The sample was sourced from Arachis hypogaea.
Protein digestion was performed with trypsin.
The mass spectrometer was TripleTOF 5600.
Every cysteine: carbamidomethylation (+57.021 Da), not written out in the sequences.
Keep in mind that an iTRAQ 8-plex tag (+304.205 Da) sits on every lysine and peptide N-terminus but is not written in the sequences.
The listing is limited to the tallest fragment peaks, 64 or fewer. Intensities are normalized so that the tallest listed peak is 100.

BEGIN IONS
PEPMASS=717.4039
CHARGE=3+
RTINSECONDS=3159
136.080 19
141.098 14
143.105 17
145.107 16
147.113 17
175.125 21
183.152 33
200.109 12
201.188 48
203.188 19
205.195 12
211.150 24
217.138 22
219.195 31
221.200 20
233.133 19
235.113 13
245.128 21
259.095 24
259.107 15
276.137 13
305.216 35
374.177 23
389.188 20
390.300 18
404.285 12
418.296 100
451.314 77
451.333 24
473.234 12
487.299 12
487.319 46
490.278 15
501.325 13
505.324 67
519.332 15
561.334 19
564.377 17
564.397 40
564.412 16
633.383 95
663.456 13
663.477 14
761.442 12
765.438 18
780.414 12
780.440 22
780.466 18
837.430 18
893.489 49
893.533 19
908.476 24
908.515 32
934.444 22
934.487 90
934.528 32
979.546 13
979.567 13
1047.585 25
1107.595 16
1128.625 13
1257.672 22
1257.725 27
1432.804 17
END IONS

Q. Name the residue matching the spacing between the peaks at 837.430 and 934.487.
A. The separation is 97.057, consistent with proline (P) at residue mass 97.053.

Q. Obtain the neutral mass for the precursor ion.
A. 2149.190 Da, found by subtracting 1.00728 from the m/z and multiplying the difference by 3.

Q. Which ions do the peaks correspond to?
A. y5 = 561.334, y7 = 837.430, y8 = 934.487, y9 = 1047.585, y11 = 1257.725, b1 = 418.296, b2 = 505.324, b4 = 765.438, b5 = 893.489, y2-NH3 = 245.128, b2-H2O = 487.319, a1 = 390.300, internal-PFEV = 473.234

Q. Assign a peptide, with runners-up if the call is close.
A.
#1 LSPYQPILPFEVLSSR: 99%

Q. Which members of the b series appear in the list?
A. b1, b2, b4 and b5.